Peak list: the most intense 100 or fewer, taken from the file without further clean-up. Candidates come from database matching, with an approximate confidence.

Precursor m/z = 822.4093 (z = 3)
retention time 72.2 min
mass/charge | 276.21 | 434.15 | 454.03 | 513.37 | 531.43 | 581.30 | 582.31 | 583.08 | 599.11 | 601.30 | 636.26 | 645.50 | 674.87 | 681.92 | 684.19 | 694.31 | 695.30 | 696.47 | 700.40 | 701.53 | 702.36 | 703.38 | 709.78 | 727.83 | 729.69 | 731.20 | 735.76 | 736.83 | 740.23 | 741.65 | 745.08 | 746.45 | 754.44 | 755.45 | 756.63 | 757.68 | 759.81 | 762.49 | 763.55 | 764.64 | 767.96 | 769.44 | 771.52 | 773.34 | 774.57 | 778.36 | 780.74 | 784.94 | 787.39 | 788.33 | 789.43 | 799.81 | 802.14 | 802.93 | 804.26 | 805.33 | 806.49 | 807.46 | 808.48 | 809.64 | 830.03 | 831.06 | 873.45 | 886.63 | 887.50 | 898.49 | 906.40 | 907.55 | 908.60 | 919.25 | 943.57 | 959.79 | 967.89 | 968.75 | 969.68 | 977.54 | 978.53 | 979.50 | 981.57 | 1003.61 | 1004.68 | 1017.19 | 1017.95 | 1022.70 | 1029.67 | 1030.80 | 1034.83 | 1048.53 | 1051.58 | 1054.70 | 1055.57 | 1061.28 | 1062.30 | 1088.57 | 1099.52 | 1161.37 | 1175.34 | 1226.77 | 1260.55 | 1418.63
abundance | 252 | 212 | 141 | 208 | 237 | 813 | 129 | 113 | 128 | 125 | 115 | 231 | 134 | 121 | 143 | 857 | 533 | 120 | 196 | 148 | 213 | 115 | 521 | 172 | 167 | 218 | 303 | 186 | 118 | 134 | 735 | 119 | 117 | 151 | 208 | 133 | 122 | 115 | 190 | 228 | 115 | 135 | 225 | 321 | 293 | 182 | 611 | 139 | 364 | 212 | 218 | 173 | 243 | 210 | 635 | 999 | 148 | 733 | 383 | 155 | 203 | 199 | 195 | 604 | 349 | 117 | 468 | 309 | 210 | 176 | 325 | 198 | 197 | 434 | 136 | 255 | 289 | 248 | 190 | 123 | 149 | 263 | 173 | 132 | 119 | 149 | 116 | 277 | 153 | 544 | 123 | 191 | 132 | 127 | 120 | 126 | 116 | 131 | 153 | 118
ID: DGSVTAGNASSLNDGAAAVLLM[Oxidation]SAEK
Assignment confidence: about even
Runners-up: DGSVTAGNASSINDGAAAVLLM[Oxidation]SAEK (about even)
Matched peaks, taking the likeliest candidate:
276.21	y2+
434.15	y4+
581.30	y5+
582.31	y5+ isotope
645.50	b14++
694.31	y6+
702.36	b8+
709.78	b16++
735.76	b17-H2O++
745.08	b17++
759.81	y15++
771.52	b18-H2O++
773.34	b9+
780.74	b18++
789.43	y7-H2O+
807.46	y7+
808.48	y7+ isotope
830.03	b19++
886.63	b20++
906.40	y8+
907.55	y8+ isotope
967.89	y20++
977.54	y9+
1003.61	y21++
1048.53	y10+

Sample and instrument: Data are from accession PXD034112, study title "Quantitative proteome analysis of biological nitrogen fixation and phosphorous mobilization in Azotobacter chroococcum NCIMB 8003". Cells washed in phosphate buffer, sonicated, proteins precipitated with 2D Clean-Up kit, resuspended in urea buffer; label-free LC-MS/MS on Orbitrap Fusion. Sample conditions: organism: Azotobacter chroococcum; strain: NCIMB 8003; material: cells. Enzymatic digestion was performed using trypsin. Acquisition: CID on Orbitrap Fusion. Fragments were measured at unit resolution, so match them within 0.5 m/z.